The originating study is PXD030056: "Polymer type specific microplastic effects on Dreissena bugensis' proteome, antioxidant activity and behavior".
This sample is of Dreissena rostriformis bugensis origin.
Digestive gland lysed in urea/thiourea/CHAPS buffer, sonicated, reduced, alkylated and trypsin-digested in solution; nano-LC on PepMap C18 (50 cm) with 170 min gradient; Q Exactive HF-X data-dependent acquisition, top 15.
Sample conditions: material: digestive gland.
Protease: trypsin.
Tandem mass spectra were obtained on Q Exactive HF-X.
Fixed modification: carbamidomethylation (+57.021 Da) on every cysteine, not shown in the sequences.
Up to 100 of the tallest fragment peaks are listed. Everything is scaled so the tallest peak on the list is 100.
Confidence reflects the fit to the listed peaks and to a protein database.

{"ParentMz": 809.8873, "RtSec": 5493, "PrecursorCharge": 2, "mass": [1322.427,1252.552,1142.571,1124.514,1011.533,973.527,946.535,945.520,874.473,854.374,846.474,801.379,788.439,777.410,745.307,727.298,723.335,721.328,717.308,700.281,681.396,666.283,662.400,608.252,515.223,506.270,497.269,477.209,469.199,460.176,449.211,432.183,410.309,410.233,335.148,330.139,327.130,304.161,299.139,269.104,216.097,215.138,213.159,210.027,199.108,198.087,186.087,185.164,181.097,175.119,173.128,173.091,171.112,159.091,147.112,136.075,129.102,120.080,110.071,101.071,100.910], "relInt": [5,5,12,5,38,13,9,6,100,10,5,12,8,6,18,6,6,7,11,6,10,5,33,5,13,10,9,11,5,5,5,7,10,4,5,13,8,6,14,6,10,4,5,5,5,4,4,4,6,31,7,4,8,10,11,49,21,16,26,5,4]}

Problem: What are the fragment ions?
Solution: 110.071 (immonium H); 120.080 (immonium F); 175.119 (y1); 185.164 (internal LV-CO); 186.087 (internal AN); 198.087 (b3-H2O); 213.159 (internal LV); 216.097 (b3); 269.104 (internal MH); 330.139 (b4); 449.211 (a5); 460.176 (b5-NH3); 477.209 (b5); 497.269 (y9-H2O++); 506.270 (y9++); 608.252 (b6); 662.400 (y6); 717.308 (a7); 727.298 (b7-H2O); 745.307 (b7); 801.379 (parent-NH3++); 874.473 (y8); 1011.533 (y9); 1142.571 (y10)

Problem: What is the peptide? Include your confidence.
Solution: SGANFMHPDGAFLVR
Reliability: highly likely, 90%

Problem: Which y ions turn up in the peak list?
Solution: y1, y6, y8, y9 and y10.

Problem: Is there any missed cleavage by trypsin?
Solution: No missed cleavages.

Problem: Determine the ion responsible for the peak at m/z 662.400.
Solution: m/z 662.400, ion y6, the last 6 residues (GAFLVR), charge 1+.

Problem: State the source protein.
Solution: Growth factor receptor-bound protein 2 (DPMN_030915, A0A9D4RHJ1, Dreissena polymorpha), residues 78 to 92.